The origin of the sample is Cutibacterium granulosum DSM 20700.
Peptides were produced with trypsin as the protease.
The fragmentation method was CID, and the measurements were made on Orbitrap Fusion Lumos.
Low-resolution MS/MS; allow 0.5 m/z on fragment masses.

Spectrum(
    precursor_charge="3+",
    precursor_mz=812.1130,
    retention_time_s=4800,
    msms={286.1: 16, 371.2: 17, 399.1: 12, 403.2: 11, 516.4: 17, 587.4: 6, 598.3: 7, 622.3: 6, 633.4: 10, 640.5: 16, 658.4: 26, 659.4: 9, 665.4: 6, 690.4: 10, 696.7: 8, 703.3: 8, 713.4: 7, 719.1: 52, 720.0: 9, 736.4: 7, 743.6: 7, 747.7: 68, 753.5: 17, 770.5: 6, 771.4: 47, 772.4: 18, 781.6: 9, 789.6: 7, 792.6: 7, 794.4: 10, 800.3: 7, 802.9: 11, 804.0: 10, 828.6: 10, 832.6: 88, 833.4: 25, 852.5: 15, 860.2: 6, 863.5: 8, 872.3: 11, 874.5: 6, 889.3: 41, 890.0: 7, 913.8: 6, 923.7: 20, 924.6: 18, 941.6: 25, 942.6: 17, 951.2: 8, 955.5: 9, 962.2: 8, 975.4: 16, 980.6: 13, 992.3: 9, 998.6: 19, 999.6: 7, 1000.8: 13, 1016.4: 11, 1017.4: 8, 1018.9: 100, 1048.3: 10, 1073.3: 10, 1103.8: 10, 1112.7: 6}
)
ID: DLGISTAIGIGGDPVIGTTHIDALK
Match probability: 0.99
Could also be: -
PTMs: none
Formula: C107H180N28O36
Matched intensity: 64%
Backbone bonds with an ion: 13 of 24
From protein: Succinate--CoA ligase [ADP-forming] subunit alpha (sucD, U1EX27)
Location: 173-197
Species: Cutibacterium granulosum
Stretches of unproven order: D1-L2, P14-I16, G17-K25
Annotation: 286.1 b3+; 371.2 a4+; 399.1 b4+; 587.4 b6+; 633.4 y12++; 658.4 b7+; 659.4 b7+ isotope; 690.4 y13++; 719.1 y14++; 736.4 y23+++; 747.7 y15++; 753.5 b8-H2O+; 771.4 b8+; 772.4 b8+ isotope; 828.6 b9+; 832.6 y17++; 889.3 y18++; 941.6 b10+; 942.6 b10+ isotope; 955.5 y9+; 975.4 y20++; 980.6 b11-H2O+; 998.6 b11+; 999.6 b11+ isotope; 1018.9 y21++; 1103.8 y23++